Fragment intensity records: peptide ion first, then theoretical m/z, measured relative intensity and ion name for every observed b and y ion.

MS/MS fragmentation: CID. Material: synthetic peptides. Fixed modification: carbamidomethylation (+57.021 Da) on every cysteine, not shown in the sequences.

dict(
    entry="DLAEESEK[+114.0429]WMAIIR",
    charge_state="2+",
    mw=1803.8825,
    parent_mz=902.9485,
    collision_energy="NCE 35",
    mz_values=[288.203, 300.155, 401.287, 429.198, 472.324, 516.295, 558.241, 580.816, 603.365, 624.332, 645.273, 688.853, 753.375, 774.315, 789.444, 845.435, 1016.453, 1031.582, 1160.625, 1202.532, 1247.656, 1333.573, 1376.699, 1404.610, 1505.742, 1517.694, 1576.779, 1630.778],
    intensity_values=[1400, 300, 2500, 600, 4199, 200, 600, 100, 4399, 200, 600, 400, 1200, 700, 10000, 3799, 1400, 3101, 1600, 1100, 3899, 1400, 1700, 1200, 400, 1300, 200, 900],
    annotation=["y2", "b3", "y3", "b4", "y4", "y7++", "b5", "y8++", "y5", "y9++", "b6", "y10++", "y11++", "b7", "y6", "y13++", "b8", "y7", "y8", "b9", "y9", "b10", "y10", "b11", "y11", "b12", "y12", "b13"]
)

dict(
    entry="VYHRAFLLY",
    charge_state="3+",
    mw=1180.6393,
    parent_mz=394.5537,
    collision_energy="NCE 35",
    mz_values=[182.081, 263.139, 295.165, 444.248, 500.790],
    intensity_values=[1400, 900, 100, 600, 10000],
    annotation=["y1", "b2", "y2", "b7++", "b8++"]
)

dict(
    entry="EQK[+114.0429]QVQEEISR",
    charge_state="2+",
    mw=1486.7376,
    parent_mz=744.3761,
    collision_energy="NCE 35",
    mz_values=[258.108, 262.151, 375.235, 381.193, 500.246, 504.278, 615.826, 628.305, 633.320, 657.320, 679.855, 727.373, 761.379, 855.432, 860.447, 984.474, 988.506, 1113.517, 1226.601, 1230.644, 1313.633],
    intensity_values=[200, 3101, 3401, 300, 2200, 5801, 10000, 500, 5298, 900, 1500, 4600, 9199, 400, 5200, 400, 5200, 700, 1700, 700, 400],
    annotation=["b2", "y2", "y3", "y6++", "b3", "y4", "y9++", "b4", "y5", "b10++", "y10++", "b5", "y6", "b6", "y7", "b7", "y8", "b8", "b9", "y9", "b10"]
)

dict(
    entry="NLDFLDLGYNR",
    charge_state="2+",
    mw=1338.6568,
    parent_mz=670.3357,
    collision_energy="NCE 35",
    mz_values=[228.134, 289.162, 343.161, 452.225, 490.230, 499.259, 509.247, 556.772, 603.314, 613.314, 622.331, 718.341, 737.358, 831.425, 850.442, 888.446, 997.510, 1051.510, 1112.537, 1165.552],
    intensity_values=[2100, 1000, 1700, 3101, 2300, 200, 9800, 600, 4500, 900, 7402, 3899, 8101, 4500, 5898, 1700, 4700, 1200, 10000, 500],
    annotation=["b2", "y2", "b3", "y3", "b4", "y8++", "y4", "y9++", "b5", "y10++", "y5", "b6", "y6", "b7", "y7", "b8", "y8", "b9", "y9", "b10"]
)

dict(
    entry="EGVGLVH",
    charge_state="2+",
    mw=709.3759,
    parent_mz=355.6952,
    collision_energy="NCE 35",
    mz_values=[156.077, 255.145, 262.663, 286.140, 368.229, 425.251, 456.245, 524.319],
    intensity_values=[900, 10000, 900, 200, 1100, 2600, 300, 200],
    annotation=["y1", "y2", "y5++", "b3", "y3", "y4", "b5", "y5"]
)

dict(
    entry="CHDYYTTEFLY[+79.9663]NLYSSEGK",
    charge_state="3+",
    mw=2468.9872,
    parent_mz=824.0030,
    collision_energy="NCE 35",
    mz_values=[254.124, 288.597, 298.097, 333.177, 335.656, 370.129, 392.198, 413.124, 420.209, 420.653, 449.219, 471.177, 507.241, 535.698, 570.734, 576.187, 609.232, 627.276, 665.774, 670.304, 700.810, 739.250, 765.332, 783.388, 787.289, 840.298, 844.310, 866.379, 897.431, 900.852, 941.346, 947.911, 982.384, 1025.900, 1029.443, 1069.416, 1070.388, 1086.956, 1133.937, 1140.461, 1155.486, 1162.448, 1217.457, 1253.545, 1330.541, 1400.613, 1573.571],
    intensity_values=[200, 100, 200, 1000, 200, 300, 200, 600, 1600, 600, 200, 1300, 8999, 700, 800, 600, 2000, 1899, 3201, 10000, 5498, 2000, 2400, 3601, 5801, 900, 4099, 600, 3501, 7300, 1000, 900, 9600, 3000, 800, 400, 4399, 500, 4299, 4700, 700, 3101, 2100, 1700, 600, 2000, 200],
    annotation=["y5++", "b4++", "b2", "y3", "y6++", "b5++", "y7++", "b3", "y4", "b6++", "y8++", "b7++", "y5", "b8++", "y9++", "b4", "b9++", "y10++", "b10++", "y6", "y11++", "b5", "y12++", "y7", "b11++", "b6", "b12++", "y14++", "y8", "b13++", "b7", "y15++", "b14++", "b15++", "y16++", "b16++", "b8", "y17++", "b17++", "y9", "y18++", "b18++", "b9", "y10", "b10", "y11", "b11"]
)

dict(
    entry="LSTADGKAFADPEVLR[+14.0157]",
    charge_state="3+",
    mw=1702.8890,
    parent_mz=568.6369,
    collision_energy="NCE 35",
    mz_values=[189.135, 201.123, 302.219, 314.195, 337.179, 371.708, 373.208, 401.287, 407.227, 446.232, 480.761, 481.751, 488.235, 516.280, 530.330, 539.264, 545.257, 580.327, 608.838, 627.382, 652.312, 666.351, 673.352, 701.870, 742.409, 744.389, 752.394, 758.388, 795.910, 813.446, 891.457, 962.494, 1077.521],
    intensity_values=[200, 600, 400, 5698, 200, 1200, 300, 600, 200, 400, 200, 500, 400, 300, 1500, 4600, 100, 100, 1700, 4199, 300, 4099, 300, 3401, 1000, 300, 10000, 300, 2400, 400, 300, 400, 1200],
    annotation=["y1", "b2", "y2", "y5++", "b7++", "y6++", "b4", "y3", "y7++", "b9++", "y8++", "b10++", "b5", "y9++", "y4", "b11++", "b6", "y10++", "y11++", "y5", "b13++", "y12++", "b7", "y13++", "y6", "b8", "y14++", "b15++", "y15++", "y7", "b9", "b10", "b11"]
)

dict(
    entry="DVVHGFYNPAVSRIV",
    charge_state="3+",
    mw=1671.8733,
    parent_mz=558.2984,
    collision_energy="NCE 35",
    mz_values=[215.103, 231.170, 287.190, 314.171, 328.164, 371.235, 387.271, 409.695, 428.256, 451.230, 466.717, 474.303, 508.251, 509.788, 515.243, 550.762, 573.372, 583.322, 600.296, 611.833, 644.409, 655.320, 680.362, 721.862, 729.896, 741.462, 778.404, 779.430, 818.383, 855.505, 932.426, 1100.516],
    intensity_values=[100, 200, 300, 400, 700, 6299, 900, 400, 800, 400, 1700, 5200, 1200, 7402, 7402, 1200, 10000, 200, 6201, 300, 2200, 500, 400, 2400, 500, 1801, 5200, 1000, 600, 400, 3401, 500],
    annotation=["b2", "y2", "y5++", "b3", "b6++", "y7++", "y3", "b7++", "y8++", "b4", "b8++", "y4", "b5", "y9++", "b9++", "b10++", "y5", "y10++", "b11++", "y11++", "y6", "b6", "y12++", "b13++", "y13++", "y7", "b14++", "y14++", "b7", "y8", "b8", "b10"]
)